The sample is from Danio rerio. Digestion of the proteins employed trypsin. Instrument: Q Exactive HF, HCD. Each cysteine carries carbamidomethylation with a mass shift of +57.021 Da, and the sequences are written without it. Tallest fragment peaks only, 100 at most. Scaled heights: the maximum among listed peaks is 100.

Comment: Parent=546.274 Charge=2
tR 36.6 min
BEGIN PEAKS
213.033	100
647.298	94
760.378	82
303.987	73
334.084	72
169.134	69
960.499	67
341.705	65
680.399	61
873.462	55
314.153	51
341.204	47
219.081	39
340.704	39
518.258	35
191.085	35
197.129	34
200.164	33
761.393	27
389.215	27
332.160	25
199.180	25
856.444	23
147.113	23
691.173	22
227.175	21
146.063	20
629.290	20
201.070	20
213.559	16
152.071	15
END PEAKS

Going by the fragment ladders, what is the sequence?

The precursor ion at m/z 546.274 carries charge 2+, so its neutral mass is 1090.533 Da.

y series, reading in from the C-terminus, initial value water plus a proton (19.018):
y1 147.113: +128.095 = K
y? 389.215: +242.102 = tentatively N + Q, order unknown
y? 518.258: +129.043 = E
y? 647.298: +129.040 = E
y? 760.378: +113.080 = L/I
y? 873.462: +113.084 = L/I
y? 960.499: +87.037 = S
What remains between the final y ion and the whole peptide (MH+)? 131.04 = M

We read the b series from the N-terminus, starting from a proton (1.007):
b2 219.081: +218.074 = tentatively A + M(+15.99), or M + S, order unknown
b3 332.160: +113.079 = L/I

These steps get as far as MSLLEE<gap 242.102>K, leaving the gaps open. Leu and Ile weigh the same, so both are written L.

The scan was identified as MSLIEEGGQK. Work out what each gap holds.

242.102 = GGQ (calculated 242.102)
The whole peptide comes to 1090.533 Da, against 1090.533 measured.

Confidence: 0.99
Assigned peaks: 147.113 -> y1, 191.085 -> a2, 199.180 -> internal LI-28, 201.070 -> b2-18, 219.081 -> b2, 227.175 -> internal LI, 314.153 -> b3-18, 332.160 -> b3, 389.215 -> y4, 518.258 -> y5, 629.290 -> y6-18, 647.298 -> y6, 760.378 -> y7, 856.444 -> y8-17, 873.462 -> y8, 960.499 -> y9